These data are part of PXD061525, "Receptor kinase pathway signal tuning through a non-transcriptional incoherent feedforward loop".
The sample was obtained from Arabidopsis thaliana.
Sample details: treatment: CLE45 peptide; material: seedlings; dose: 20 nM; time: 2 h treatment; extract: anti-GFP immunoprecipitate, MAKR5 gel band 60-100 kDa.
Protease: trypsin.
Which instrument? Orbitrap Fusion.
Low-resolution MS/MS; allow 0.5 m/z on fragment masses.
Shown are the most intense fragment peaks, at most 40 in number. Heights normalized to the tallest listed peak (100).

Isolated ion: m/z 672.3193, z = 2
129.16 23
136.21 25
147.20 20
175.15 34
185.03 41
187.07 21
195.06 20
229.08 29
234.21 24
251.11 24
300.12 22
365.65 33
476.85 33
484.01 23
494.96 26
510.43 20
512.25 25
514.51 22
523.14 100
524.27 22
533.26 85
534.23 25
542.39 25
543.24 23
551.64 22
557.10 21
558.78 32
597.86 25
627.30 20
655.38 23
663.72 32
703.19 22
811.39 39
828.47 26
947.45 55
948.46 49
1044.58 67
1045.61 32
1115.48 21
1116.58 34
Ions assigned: 147.20 (y1); 234.21 (y2); 533.26 (y5); 947.45 (y8); 1044.58 (y9); 523.14 (y9(2+)); 185.03 (b2); 300.12 (b3); 811.39 (b7); 129.16 (y1-H2O); 663.72 (precursor-H2O(2+)); 534.23 (y5+i); 1045.61 (y9+i)
Call: IADPPMWPSDSK (prob. 0.50); LADPPMWPSDSK (prob. 0.50)
The sequence fits with Ile and with Leu.